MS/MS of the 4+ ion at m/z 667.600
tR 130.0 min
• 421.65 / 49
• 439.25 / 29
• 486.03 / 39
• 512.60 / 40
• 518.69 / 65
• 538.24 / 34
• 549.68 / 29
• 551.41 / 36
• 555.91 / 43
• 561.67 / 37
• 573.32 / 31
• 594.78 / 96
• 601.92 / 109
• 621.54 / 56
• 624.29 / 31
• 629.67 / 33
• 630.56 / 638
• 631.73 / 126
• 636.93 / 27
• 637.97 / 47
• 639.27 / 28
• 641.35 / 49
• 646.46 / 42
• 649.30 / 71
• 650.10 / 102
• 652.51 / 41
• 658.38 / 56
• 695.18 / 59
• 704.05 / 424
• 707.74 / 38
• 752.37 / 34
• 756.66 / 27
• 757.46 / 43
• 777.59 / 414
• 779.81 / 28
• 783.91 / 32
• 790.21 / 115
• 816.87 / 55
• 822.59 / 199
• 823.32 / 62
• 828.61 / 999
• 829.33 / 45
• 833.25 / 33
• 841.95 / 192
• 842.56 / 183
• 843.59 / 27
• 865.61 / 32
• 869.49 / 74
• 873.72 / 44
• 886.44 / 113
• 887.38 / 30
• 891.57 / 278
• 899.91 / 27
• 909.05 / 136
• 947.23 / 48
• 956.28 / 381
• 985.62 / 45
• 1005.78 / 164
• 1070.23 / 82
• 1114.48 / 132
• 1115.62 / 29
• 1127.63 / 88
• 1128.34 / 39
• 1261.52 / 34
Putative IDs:
* AIDNDEVEVEFFGTMKPFILKPK | 0.99
PTMs: none
Formula: C124H191N27O36S
Theoretical neutral mass: 2666.3666 Da
Observed mass: 2666.371 Da
Fragment matches:
828.61 → y21+++
630.56 → y11++
704.05 → y12++
777.59 → y13++
956.28 → y16++
891.57 → y15++
822.59 → y21-H2O+++
841.95 → y14++
842.56 → y7
1005.78 → y17++
1114.48 → b10
790.21 → y20+++
886.44 → b8
601.92 → y10++
594.78 → y15+++
1127.63 → y19++
1070.23 → y18++
658.38 → b6
985.62 → b9
757.46 → b7
1261.52 → b11
887.38 → b8 isotope
1115.62 → b10 isotope
843.59 → y7 isotope

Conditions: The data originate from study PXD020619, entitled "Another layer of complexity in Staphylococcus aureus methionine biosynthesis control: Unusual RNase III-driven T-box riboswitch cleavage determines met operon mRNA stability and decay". The sample originates from Staphylococcus aureus subsp. aureus str. Newman. Proteolysis: trypsin. Fragmentation mode: CID. Fragment masses are of low resolution, good to about 0.5 m/z.